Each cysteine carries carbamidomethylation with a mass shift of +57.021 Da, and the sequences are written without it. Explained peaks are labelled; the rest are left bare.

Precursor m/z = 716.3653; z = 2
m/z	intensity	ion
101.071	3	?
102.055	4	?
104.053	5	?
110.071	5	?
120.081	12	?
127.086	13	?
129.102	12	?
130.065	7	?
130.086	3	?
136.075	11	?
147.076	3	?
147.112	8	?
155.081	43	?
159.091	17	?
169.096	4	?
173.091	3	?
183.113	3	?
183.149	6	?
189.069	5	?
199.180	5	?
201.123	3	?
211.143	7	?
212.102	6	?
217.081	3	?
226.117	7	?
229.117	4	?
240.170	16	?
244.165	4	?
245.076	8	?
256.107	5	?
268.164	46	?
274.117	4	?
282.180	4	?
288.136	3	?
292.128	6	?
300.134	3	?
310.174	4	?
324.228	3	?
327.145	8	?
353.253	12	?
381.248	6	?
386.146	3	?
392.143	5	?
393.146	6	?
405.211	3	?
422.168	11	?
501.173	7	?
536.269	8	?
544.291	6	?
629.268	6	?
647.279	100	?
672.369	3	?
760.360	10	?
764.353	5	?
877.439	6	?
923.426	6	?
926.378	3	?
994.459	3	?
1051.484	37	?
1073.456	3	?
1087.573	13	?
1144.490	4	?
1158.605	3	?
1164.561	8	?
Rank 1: no peptide assigned
Measured neutral mass: 1430.716 Da

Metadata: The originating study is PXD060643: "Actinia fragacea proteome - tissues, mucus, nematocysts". Taxonomy: Actinia fragacea. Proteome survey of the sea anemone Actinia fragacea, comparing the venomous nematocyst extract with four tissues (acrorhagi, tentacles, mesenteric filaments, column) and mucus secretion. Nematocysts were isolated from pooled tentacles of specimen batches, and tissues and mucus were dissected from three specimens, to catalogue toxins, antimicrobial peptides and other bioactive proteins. Recorded for this sample: extract: SDT buffer protein extract, trypsin digest. Proteolysis: trypsin. Measured on Q Exactive HF.